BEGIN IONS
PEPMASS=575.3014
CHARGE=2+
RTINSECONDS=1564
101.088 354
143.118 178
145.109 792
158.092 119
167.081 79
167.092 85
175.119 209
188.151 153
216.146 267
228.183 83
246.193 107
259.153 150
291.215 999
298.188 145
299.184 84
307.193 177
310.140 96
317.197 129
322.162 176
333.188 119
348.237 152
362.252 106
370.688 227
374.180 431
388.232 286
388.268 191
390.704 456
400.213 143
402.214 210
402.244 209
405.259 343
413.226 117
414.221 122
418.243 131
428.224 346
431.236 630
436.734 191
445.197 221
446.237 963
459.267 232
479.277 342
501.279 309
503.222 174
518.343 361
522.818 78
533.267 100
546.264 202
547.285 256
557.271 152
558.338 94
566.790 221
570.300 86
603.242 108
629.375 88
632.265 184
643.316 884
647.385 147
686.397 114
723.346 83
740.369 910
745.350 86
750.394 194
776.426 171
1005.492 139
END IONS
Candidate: (+144.10)-NDEELNK(+144.10) (prob. 0.99)
Precursor error: -3.0 ppm; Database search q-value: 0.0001; Observed mass: 1148.588 Da; Order not fixed by the main ion series: none
Labelled peaks:
- y1, 291.215
- y2, 405.259
- y3, 518.343
- y4, 647.385
- y5, 776.426
- b1, 259.153
- b2, 374.180
- b3, 503.222
- b4, 632.265
- b5, 745.350
- y2-NH3, 388.232
- y4-H2O, 629.375
- parent-NH3²⁺, 566.790
- intact tag, 145.109

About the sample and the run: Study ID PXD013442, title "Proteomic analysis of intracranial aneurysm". Sample origin: Homo sapiens. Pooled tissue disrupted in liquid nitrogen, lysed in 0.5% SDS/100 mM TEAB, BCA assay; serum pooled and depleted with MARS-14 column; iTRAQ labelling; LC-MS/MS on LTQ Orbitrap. The protein sample was treated with trypsin for digestion. Fragmentation: HCD; instrument: LTQ Orbitrap.